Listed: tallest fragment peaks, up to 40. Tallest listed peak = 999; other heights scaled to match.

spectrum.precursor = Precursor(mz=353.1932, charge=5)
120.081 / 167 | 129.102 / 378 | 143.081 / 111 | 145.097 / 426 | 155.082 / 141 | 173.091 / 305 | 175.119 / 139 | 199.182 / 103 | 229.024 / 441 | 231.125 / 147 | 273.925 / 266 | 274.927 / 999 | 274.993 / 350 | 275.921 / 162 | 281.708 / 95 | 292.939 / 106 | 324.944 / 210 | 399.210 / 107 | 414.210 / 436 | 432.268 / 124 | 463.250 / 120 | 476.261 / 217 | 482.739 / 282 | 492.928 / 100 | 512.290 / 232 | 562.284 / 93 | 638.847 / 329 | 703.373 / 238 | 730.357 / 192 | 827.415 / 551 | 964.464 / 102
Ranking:
1. ITAAEALKHPW(diox)ISHR	0.90
Modified residues: dioxidation on W11; Chemical formula: C79H124N24O22; Monoisotopic mass: 1760.9322 Da; Matched intensity: 35%; Bond coverage: 9 of 14; Protein: Calcium/calmodulin-dependent protein kinase type II subunit alpha (CAMK2A, Q9UQM7); Position in protein: 260-274; Observed mass: 1760.930 Da
Peaks accounted for: y1 +R at 175.119, y3 +SH at 399.210, y4 +I at 512.290, y5 +W(diox) at 730.357, y6 +P at 827.415, y6^2 at 414.210, y7 +H at 964.464, y7^2 at 482.739, y10^2 +ALK at 638.847, y11^2 +E at 703.373, y12^3 +A at 492.928

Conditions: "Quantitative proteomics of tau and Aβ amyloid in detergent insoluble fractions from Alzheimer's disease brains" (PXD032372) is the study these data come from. Species sampled: Homo sapiens. Sarkosyl-insoluble pellets from frontal cortex of Alzheimer's disease brains were analysed by quantitative proteomics to measure amyloid-beta and tau peptides and their modifications. All runs are from AD brains; there is no control group. Enzyme used for proteolysis: trypsin. Instrument = Orbitrap Eclipse; fragmentation = HCD.